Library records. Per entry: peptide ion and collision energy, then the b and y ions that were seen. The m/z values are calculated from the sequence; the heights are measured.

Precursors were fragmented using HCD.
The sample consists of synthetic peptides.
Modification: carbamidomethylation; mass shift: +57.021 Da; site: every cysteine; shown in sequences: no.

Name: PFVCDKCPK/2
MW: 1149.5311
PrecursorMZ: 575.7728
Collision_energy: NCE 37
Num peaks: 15
147.113 224 y1
244.166 478 y2
245.128 999 b2
344.197 107 b3
404.196 353 y3
453.712 84 y7^2+
504.228 53 b4
527.246 91 y8^2+
532.291 335 y4
619.254 72 b5
647.318 180 y5
747.349 48 b6
807.349 651 y6
906.417 508 y7
1053.486 248 y8

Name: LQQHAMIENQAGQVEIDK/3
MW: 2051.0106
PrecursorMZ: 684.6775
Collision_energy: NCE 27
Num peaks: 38
147.113 42 y1
242.150 77 b2
262.140 139 y2
355.176 34 b6^2+
370.208 20 b3
375.224 111 y3
411.718 49 b7^2+
430.230 23 y8^2+
476.239 87 b8^2+
494.259 33 y9^2+
504.266 154 y4
507.267 45 b4
533.261 211 b9^2+
551.280 35 y10^2+
578.305 85 b5
597.290 369 b10^2+
603.335 182 y5
615.802 28 y11^2+
632.809 133 b11^2+
661.320 35 b12^2+
709.345 335 b6
725.349 34 b13^2+
731.393 64 y6
774.883 20 b14^2+
788.415 999 y7
822.429 275 b7
839.404 32 b15^2+
859.452 746 y8
905.941 20 y16^2+
951.472 272 b8
953.460 33 b17^2+
987.511 75 y9
1065.515 142 b9
1101.553 79 y10
1193.573 34 b10
1230.596 28 y11
1264.610 14 b11
1321.632 17 b12

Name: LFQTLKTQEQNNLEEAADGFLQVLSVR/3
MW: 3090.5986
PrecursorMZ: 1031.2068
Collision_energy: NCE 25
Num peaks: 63
175.119 253 y1
261.160 103 b2
274.187 158 y2
361.219 999 y3
389.218 145 b3
407.761 5 y7^2+
474.303 471 y4
481.295 7 y8^2+
490.266 104 b4
509.806 4 y9^2+
567.319 12 y10^2+
573.372 318 y5
602.838 24 y11^2+
603.350 175 b5
609.330 20 b10^2+
638.356 21 y12^2+
666.351 45 b11^2+
701.430 389 y6
702.878 22 y13^2+
723.373 287 b12^2+
731.445 35 b6
767.399 22 y14^2+
779.915 360 b13^2+
814.515 357 y7
823.941 11 y15^2+
832.493 46 b7
844.436 129 b14^2+
880.963 8 y16^2+
908.957 119 b15^2+
937.984 5 y17^2+
944.476 96 b16^2+
960.551 71 b8
961.583 150 y8
979.995 45 b17^2+
1002.013 11 y18^2+
1018.604 365 y9
1037.508 51 b18^2+
1066.019 35 b19^2+
1066.535 37 y19^2+
1089.594 75 b9
1130.564 19 y20^2+
1133.631 421 y10
1139.553 34 b20^2+
1181.088 7 y21^2+
1196.095 20 b21^2+
1204.668 346 y11
1217.652 58 b10
1245.135 29 y22^2+
1260.124 27 b22^2+
1275.706 207 y12
1301.677 35 y23^2+
1309.658 41 b23^2+
1331.695 35 b11
1352.201 22 y24^2+
1366.201 15 b24^2+
1404.748 153 y13
1416.230 10 y25^2+
1445.738 32 b12
1533.791 113 y14
1558.822 39 b13
1646.875 14 y15
1687.865 22 b14
1816.908 6 b15